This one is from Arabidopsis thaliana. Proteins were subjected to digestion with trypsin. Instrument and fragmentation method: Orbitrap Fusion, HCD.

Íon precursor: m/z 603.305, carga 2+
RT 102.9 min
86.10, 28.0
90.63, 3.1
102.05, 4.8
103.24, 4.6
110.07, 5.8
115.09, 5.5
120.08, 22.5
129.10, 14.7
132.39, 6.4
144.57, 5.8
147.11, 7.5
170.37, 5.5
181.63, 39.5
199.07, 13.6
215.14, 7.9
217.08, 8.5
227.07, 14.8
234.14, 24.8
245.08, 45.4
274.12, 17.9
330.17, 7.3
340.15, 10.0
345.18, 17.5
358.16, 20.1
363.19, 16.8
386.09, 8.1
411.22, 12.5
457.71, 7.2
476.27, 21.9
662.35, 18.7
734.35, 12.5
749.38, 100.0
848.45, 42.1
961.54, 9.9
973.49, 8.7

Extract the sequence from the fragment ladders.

Taking the precursor at m/z 603.305 with its charge of 2+, we get a neutral mass of 1204.595 Da.

y-ion series, C-terminus onward, starting at 19.018 (water plus a proton):
y1 147.11: +128.09 = K
y2 234.14: +87.03 = S
y3 363.19: +129.05 = E
y4 476.27: +113.08 = L/I
y5 662.35: +186.08 = W
y6 749.38: +87.03 = S
y7 848.45: +99.07 = V
y8 961.54: +113.09 = L/I
From the last y ion up to MH+: 244.06 = a gap that may be D + E (this step gives no order)

b ions, from the N-terminus, starting at a proton (1.007):
b2 245.08: +244.07 = a gap that may be D + E, or M(+15.99) + P (this step gives no order)
b3 358.16: +113.08 = L/I

Partial sequence: (244.07 Da)LVSWLESK. Leu and Ile weigh the same, so both are written L.

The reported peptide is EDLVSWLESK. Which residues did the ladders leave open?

244.07: ED, 244.070 by calculation
Whole peptide: calculated 1204.598 Da, measured 1204.595.

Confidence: 99%
Peak assignments:
m/z 147.11: y1
m/z 234.14: y2
m/z 363.19: y3
m/z 476.27: y4
m/z 662.35: y5
m/z 749.38: y6
m/z 848.45: y7
m/z 961.54: y8
m/z 245.08: b2
m/z 358.16: b3
m/z 129.10: y1-H2O
m/z 345.18: y3-H2O
m/z 227.07: b2-H2O
m/z 340.15: b3-H2O
m/z 102.05: a1
m/z 217.08: a2
m/z 330.17: a3
m/z 274.12: int. SW
m/z 86.10: Imm-L/I